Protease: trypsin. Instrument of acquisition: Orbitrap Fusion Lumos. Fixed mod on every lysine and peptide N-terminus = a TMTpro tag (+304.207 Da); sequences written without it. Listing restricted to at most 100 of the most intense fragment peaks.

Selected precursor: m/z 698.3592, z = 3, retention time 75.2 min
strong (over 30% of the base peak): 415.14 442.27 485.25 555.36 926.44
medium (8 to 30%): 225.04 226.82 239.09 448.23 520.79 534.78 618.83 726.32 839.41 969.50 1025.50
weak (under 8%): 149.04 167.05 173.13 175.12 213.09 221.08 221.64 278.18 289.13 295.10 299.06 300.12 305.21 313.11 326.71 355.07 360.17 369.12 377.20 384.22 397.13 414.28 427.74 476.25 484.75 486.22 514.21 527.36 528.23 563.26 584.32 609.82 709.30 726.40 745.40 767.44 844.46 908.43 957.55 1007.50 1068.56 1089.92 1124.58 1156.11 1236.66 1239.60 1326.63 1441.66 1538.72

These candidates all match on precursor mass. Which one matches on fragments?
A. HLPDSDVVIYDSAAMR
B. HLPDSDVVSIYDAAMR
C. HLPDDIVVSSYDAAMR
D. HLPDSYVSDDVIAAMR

Answer: B
Number of matched b and y ions: 23 for A, 26 for B, 15 for C and 15 for D.

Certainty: confident, 99%
What each peak is:
- 175.12: y1
- 213.09: int(PD)
- 221.64: b1++
- 278.18: b2++
- 289.13: y2-NH3
- 300.12: int(PDS)
- 305.21: tag ion
- 326.71: b3++
- 360.17: y3-NH3
- 377.20: y3
- 384.22: b4++
- 414.28: a1
- 415.14: int(PDSD)
- 427.74: b5++
- 442.27: b1
- 448.23: y4
- 476.25: b6-H2O++
- 485.25: b6++
- 514.21: int(PDSDV)
- 527.36: a2
- 534.78: b7++
- 555.36: b2
- 563.26: y5
- 584.32: b8++
- 618.83: b9-H2O++
- 709.30: y6-NH3
- 726.32: y6
- 767.44: b4
- 839.41: y7
- 908.43: y8-H2O
- 926.44: y8
- 969.50: b6
- 1007.50: y9-H2O
- 1025.50: y9
- 1068.56: b7
- 1124.58: y10
- 1236.66: b9-H2O
- 1239.60: y11
- 1326.63: y12
- 1441.66: y13
- 1538.72: y14